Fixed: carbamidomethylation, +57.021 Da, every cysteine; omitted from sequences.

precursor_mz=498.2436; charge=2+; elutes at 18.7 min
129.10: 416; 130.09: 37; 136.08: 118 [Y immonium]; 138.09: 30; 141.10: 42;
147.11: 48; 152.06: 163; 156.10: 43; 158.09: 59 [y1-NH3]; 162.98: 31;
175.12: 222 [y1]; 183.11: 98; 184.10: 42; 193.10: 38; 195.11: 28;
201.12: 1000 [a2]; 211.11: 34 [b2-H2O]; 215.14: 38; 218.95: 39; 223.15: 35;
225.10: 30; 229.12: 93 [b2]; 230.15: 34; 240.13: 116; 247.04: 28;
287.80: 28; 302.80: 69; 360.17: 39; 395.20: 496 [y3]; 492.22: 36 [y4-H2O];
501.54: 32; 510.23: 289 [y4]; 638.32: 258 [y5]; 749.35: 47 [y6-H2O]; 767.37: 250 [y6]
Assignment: DLEKDGYR, 99%
Theoretical neutral mass: 994.4720 Da
Error: +0.7 ppm
Backbone bonds with an ion: 5 of 7
From protein: Large ribosomal subunit protein uL3 (rplC, B4F1I4)
Location: 39-46
Organism: Proteus mirabilis
Neutral mass: 994.473 Da
Order not shown by the fragments: D1-L2, G6-Y7

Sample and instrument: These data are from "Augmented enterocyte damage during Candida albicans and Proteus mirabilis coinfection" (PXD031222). The study covers Candida albicans and Proteus mirabilis HI4320. Sample details: strain: HI4320; medium: KBM cell culture medium; treatment: none (unconditioned medium); time: 5 h. Peptides were produced with trypsin as the protease. These spectra were measured on Q Exactive HF.